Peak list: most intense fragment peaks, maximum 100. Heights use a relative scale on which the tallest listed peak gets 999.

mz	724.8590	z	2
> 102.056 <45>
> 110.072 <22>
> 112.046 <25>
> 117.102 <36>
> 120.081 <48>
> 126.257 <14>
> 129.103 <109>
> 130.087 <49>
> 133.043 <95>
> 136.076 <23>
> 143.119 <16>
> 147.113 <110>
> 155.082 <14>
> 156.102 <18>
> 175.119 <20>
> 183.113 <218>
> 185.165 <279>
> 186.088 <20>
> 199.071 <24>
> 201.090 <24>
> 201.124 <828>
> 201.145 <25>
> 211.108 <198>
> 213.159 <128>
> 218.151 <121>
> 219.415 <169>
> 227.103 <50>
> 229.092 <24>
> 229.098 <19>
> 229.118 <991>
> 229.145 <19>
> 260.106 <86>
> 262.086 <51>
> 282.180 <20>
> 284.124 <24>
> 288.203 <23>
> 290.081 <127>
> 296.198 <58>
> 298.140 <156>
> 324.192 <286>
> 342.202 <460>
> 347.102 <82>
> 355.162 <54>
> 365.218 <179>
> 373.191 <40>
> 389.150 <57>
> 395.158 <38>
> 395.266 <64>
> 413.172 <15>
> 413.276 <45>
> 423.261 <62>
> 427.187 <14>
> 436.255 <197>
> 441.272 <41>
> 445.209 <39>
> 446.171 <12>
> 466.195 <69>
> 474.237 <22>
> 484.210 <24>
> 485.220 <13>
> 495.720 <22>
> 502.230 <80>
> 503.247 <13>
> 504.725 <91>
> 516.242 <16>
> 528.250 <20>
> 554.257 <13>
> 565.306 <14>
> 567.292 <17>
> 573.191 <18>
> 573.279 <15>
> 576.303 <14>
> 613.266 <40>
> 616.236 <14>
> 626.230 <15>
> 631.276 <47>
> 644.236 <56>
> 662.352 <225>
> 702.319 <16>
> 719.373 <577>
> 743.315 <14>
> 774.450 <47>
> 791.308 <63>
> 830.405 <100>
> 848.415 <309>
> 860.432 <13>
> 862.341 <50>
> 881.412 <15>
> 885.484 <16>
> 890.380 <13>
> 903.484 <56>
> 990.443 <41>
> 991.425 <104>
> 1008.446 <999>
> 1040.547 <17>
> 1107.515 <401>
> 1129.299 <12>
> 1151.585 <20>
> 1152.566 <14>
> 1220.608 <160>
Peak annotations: 147.11 is y1 +K, 218.15 is y2 +A, 365.22 is y3 +F, 436.26 is y4 +A, 662.35 is y6 +PE, 719.37 is y7 +G, 848.42 is y8 +E, 1008.45 is y9 +C[Carbamidomethyl], 504.73 is y9++, 1107.52 is y10 +V, 554.26 is y10++, 1220.61 is y11 +L, 229.12 is b2 +EV, 342.20 is b3 +L, 441.27 is b4 +V, 129.10 is y1-H2O, 130.09 is y1-NH3, 830.41 is y8-H2O, 990.44 is y9-H2O, 991.43 is y9-NH3, 495.72 is y9-H2O++, 211.11 is b2-H2O, 324.19 is b3-H2O, 423.26 is b4-H2O, 102.06 is a1, 201.12 is a2, 413.28 is a4, 155.08 is internal GP, 185.17 is internal VL-CO, 213.16 is internal VL, 227.10 is internal PE, 260.11 is internal VC[Carbamidomethyl], 262.09 is internal C[Carbamidomethyl]E-CO, 284.12 is internal EGP, 290.08 is internal C[Carbamidomethyl]E, 298.14 is internal PEA, 347.10 is internal C[Carbamidomethyl]EG, 355.16 is internal GPEA, 373.19 is internal LVC[Carbamidomethyl], 389.15 is internal VC[Carbamidomethyl]E, 445.21 is internal PEAF, 446.17 is internal VC[Carbamidomethyl]EG, 502.23 is internal LVC[Carbamidomethyl]E, 516.24 is internal PEAFA, 120.08 is immonium F, 133.04 is immonium C(cam)
Candidates:
* EVLVC[Carbamidomethyl]EGPEAFAK | high, 99%
Mods: carbamidomethylation on C5; Formula: C64H101N15O21S; Calculated monoisotopic mass: 1447.7017 Da; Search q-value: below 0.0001; Organism: Drosophila melanogaster; Order taken from the database: E1-V2, P8-E9

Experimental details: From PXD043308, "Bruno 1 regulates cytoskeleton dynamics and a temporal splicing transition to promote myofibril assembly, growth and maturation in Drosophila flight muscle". Source organism: Drosophila melanogaster. Dissected flight muscle (30 flies per sample) processed with iST kit (trypsin); peptides separated on 25 cm C18 nanoLC column, 100 min gradient; Q Exactive HF, data-dependent top-10 acquisition, label-free. Experimental condition: material: flight muscle. Digest: trypsin. Note that the data were acquired on Q Exactive HF with HCD fragmentation.